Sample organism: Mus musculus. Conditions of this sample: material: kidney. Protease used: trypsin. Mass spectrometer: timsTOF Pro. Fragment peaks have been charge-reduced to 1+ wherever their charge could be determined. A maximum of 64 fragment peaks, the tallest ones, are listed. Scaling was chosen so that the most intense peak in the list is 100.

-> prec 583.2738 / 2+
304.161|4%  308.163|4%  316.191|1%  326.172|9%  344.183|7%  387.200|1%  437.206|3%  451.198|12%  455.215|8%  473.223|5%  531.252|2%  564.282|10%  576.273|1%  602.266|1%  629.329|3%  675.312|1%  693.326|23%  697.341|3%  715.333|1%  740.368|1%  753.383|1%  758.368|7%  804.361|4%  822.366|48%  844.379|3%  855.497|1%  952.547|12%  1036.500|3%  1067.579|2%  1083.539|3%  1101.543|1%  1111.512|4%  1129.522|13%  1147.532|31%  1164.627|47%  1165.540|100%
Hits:
#1 EK[+86.0368]EELM[+15.9949]ER (90%)
Modifications: hydroxyisobutyrylation on K2 and oxidation on M6 | Formula: C47H80N12O20S | Monoisotopic mass: 1164.5333 Da | Error: -0.2 ppm | Matched intensity: 66% | Backbone bonds with an ion: 6 of 7 | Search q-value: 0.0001 | Order taken from the database: E7-R8
Peak labels: y2 at 304.16, y3 at 451.20, y4 at 564.28, y5 at 693.33, y6 at 822.37, y7 at 1036.50, b2 at 344.18, b3 at 473.22, b4 at 602.27, y3-64 at 387.20, y5-64 at 629.33, y5-18 at 675.31, y6-64 at 758.37, y6-18 at 804.36, b2-18 at 326.17, b3-18 at 455.22, b5-18 at 697.34, b6-18 at 844.38, a2 at 316.19, parent at 1165.54